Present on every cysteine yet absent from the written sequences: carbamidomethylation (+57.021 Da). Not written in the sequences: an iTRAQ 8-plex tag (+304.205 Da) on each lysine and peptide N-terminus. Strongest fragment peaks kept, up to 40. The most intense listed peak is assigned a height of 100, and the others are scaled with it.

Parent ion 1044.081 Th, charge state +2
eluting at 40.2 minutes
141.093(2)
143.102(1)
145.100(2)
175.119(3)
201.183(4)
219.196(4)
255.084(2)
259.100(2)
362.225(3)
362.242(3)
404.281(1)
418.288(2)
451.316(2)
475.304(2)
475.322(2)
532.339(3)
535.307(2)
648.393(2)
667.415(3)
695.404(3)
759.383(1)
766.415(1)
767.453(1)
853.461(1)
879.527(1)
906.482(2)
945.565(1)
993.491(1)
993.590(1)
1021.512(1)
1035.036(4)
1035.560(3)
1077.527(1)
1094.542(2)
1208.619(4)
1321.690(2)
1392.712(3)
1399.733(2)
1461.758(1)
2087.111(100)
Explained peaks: 175.119 y1 | 535.307 y4 | 648.393 y5 | 906.482 y7 | 993.491 y8 | 1094.542 y9 | 1321.690 y11 | 1392.712 y12 | 475.322 b2 | 532.339 b3 | 695.404 b4 | 879.527 b6 | 1077.527 y9-NH3 | 1035.036 p-H2O++ | 1035.560 p-NH3++ | 2087.111 p
Proposed peptides:
1. GLGYALNTSEELNFVR | confident, 99%
PTMs: only the fixed ones | Molecular formula: C86[13C]7H147N24[15N]O29 | Calculated monoisotopic mass: 2086.1002 Da | Share of listed intensity explained: 72% | Bonds covered: 11 of 15 | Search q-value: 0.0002 | Observed mass: 2086.147 Da | Order taken from the database: G1-L2, N13-V15

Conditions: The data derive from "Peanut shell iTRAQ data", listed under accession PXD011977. Derived from Arachis hypogaea. The sample: run type: fraction series; material: shell; extract: high-pH reversed-phase peptide fraction; itraq channels: mixed treatment conditions. Enzymatic digestion was performed using trypsin. Source instrument: TripleTOF 5600.